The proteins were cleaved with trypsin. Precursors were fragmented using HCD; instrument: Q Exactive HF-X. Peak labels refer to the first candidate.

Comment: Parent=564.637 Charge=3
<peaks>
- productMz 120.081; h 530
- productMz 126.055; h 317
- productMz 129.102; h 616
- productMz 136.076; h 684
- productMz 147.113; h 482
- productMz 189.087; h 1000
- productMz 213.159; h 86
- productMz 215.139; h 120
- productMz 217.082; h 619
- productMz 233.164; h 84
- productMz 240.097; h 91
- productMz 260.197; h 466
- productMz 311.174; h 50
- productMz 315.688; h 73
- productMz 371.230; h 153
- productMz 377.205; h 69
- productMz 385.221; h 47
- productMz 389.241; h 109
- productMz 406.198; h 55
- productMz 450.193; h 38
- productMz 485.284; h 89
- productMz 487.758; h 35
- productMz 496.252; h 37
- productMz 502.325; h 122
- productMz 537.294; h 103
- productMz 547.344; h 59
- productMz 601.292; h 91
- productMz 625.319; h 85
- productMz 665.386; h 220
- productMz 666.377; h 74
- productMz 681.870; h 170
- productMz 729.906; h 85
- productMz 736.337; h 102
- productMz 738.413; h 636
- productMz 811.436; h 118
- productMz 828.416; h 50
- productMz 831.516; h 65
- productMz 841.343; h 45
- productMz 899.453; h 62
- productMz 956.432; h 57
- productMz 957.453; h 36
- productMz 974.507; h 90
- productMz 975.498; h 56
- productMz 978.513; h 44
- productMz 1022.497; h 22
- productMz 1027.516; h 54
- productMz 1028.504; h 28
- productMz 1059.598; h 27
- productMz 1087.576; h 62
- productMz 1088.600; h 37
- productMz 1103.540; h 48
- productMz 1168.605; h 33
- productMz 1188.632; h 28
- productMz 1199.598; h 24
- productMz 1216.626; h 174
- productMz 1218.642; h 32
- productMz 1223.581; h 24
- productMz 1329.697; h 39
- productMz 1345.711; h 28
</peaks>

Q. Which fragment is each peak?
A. 147.113 (y1+ +K), 260.197 (y2+ +L), 389.241 (y3+ +E), 502.325 (y4+ +L), 665.386 (y5+ +Y), 978.513 (y8+ +NAQ), 681.870 (y11++ +DRI), 738.413 (y12++ +L), 217.082 (b2+ +SE), 601.292 (b5+ +LDR), 828.416 (b7+ +IN), 899.453 (b8+ +A), 1027.516 (b9+ +Q), 129.102 (y1-H2O+), 371.230 (y3-H2O+), 1345.711 (y11-NH3+), 729.906 (y12-NH3++), 406.198 (b7-NH3++), 189.087 (a2+), 385.221 (int LDR), 136.076 (imm Y)

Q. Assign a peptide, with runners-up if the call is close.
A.
1) SELDRINAQYLELK, 0.99

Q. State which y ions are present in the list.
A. y1, y2, y3, y4, y5, y8, y11 and y12.

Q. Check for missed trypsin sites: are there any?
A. 1, located after R5.

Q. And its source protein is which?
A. HAUS augmin-like complex subunit 4 (Haus4, Q8BFT2), residues 258 to 271.

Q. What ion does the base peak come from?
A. The ion a2+ gives the peak at m/z 189.087; it corresponds to the first 2 residues (SE), charge 1+, minus CO.